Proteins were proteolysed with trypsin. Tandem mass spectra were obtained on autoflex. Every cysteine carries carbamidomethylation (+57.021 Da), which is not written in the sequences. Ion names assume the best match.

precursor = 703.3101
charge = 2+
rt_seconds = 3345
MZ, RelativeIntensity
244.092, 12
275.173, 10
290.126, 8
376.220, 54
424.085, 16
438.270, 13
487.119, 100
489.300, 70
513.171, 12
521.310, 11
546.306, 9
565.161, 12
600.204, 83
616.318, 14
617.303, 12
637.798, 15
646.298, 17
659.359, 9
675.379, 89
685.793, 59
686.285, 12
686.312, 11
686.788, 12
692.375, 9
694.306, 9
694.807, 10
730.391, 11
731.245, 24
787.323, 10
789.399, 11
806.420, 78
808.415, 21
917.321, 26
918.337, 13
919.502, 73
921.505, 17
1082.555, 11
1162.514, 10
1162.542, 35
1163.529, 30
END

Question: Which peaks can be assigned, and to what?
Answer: 275.173 [y2 +QK]; 376.220 [y3 +T]; 489.300 [y4 +L]; 675.379 [y5 +W]; 806.420 [y6 +M]; 919.502 [y7 +L]; 1162.542 [y8 +Y(ph)]; 244.092 [b2 +DQ]; 487.119 [b3 +Y(ph)]; 600.204 [b4 +L]; 731.245 [b5 +M]; 917.321 [b6 +W]; 789.399 [y6-NH3]; 694.306 [prec-H2O²⁺]; 694.807 [prec-NH3²⁺]

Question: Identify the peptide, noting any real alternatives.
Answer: DQY(ph)LMWLTQK
Probability correct: 99%

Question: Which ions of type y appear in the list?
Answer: y2, y3, y4, y5, y6, y7 and y8.

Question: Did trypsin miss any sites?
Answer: There are none.